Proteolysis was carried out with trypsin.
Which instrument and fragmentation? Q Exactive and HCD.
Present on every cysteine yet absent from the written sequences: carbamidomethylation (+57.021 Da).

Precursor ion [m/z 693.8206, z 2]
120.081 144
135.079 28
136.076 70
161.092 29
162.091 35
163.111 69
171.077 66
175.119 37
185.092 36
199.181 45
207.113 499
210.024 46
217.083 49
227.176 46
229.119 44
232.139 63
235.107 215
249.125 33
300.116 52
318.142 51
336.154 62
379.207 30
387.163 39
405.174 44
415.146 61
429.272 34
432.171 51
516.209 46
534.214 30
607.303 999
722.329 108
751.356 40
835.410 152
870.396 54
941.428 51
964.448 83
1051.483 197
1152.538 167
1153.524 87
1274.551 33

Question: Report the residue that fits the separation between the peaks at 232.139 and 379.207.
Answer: Delta = 147.068; match: phenylalanine (F) (residue mass 147.068).

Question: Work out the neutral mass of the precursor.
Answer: By the relation M = (m/z − 1.00728) × 2, M is 1385.627 Da.

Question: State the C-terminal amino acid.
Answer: R = arginine.

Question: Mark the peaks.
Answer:
* 120.08 = Imm-F
* 175.12 = y1
* 207.11 = a2
* 217.08 = internal SE
* 229.12 = internal LD
* 232.14 = y2
* 235.11 = b2
* 249.13 = internal FT
* 318.14 = b3-H2O
* 336.15 = b3
* 379.21 = y3
* 405.17 = b4-H2O
* 534.21 = b5-H2O
* 607.30 = y5
* 722.33 = y6
* 835.41 = y7
* 964.45 = y8
* 1051.48 = y9
* 1152.54 = y10

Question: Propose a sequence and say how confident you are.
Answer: SFTSELDPMFGR
Reliability: 99%